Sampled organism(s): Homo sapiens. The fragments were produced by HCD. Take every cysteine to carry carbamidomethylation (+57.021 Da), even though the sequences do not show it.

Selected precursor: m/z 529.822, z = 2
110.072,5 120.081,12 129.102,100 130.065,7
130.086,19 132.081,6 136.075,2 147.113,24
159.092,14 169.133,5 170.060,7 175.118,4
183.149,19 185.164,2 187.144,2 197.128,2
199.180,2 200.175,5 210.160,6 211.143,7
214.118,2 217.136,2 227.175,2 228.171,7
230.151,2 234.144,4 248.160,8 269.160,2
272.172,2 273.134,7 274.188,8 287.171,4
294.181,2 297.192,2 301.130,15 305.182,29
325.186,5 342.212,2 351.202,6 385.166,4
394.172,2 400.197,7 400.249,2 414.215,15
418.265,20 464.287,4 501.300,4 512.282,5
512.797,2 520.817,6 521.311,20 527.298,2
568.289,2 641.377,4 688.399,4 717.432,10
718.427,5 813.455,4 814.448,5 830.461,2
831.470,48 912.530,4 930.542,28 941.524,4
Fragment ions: 147.113 is y1 +K | 248.160 is y2 +T | 305.182 is y3 +G | 418.265 is y4 +L | 717.432 is y6 +WL | 831.470 is y7 +N | 930.542 is y8 +V | 228.171 is b2 +KV | 342.212 is b3 +N | 641.377 is b5 +WL | 912.530 is b8 +LGT | 129.102 is y1-H2O | 130.086 is y1-NH3 | 230.151 is y2-H2O | 287.171 is y3-H2O | 813.455 is y7-H2O | 814.448 is y7-NH3 | 210.160 is b2-H2O | 211.143 is b2-NH3 | 325.186 is b3-NH3 | 200.175 is a2 | 520.817 is prec-H2O^2+ | 521.311 is prec-NH3^2+ | 199.180 is internal LL-CO | 214.118 is internal VN | 227.175 is internal LL | 273.134 is internal NW-CO | 301.130 is internal NW | 400.197 is internal VNW | 414.215 is internal NWL | 527.298 is internal NWLL | 159.092 is immonium W
Peptide candidates:
* KVNWLLGTK	confident, 99%
Chemical formula: C50H83N13O12
Calculated mass: 1057.6284 Da
Matched intensity: 76%
Cleavages seen: 7 of 8
From protein: WD repeat-containing protein 53 (WDR53, Q7Z5U6)
Protein's organism: Homo sapiens
Observed mass: 1057.629 Da
Order not fixed by the main ion series: W4-L5